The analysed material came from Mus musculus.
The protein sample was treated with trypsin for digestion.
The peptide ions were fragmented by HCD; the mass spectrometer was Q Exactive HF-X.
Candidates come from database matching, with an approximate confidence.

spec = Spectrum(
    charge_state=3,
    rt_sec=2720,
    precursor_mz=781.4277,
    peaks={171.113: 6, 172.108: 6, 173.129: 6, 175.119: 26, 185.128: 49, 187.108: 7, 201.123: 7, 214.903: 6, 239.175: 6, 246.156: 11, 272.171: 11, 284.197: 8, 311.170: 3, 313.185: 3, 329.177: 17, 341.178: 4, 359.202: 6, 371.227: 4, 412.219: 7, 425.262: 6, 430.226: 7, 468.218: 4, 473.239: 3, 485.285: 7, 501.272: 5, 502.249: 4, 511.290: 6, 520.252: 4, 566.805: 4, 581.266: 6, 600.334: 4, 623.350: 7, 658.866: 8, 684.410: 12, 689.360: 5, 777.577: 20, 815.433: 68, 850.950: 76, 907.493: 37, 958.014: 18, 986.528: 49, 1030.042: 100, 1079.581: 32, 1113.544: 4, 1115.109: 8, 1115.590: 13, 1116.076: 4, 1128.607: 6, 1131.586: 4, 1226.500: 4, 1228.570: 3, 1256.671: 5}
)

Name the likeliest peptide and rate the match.
#1 LAVSGTLAGQQAGNRPGPLEHLR: 99%

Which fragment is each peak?
175.119 [y1]; 425.262 [y3]; 623.350 [y11++]; 658.866 [y12++]; 815.433 [y15++]; 850.950 [y16++]; 907.493 [y17++]; 958.014 [y18++]; 986.528 [y19++]; 1030.042 [y20++]; 1079.581 [y21++]; 185.128 [b2]; 284.197 [b3]; 371.227 [b4]; 511.290 [b6-H2O]; 171.113 [internal-AV]; 187.108 [internal-VS]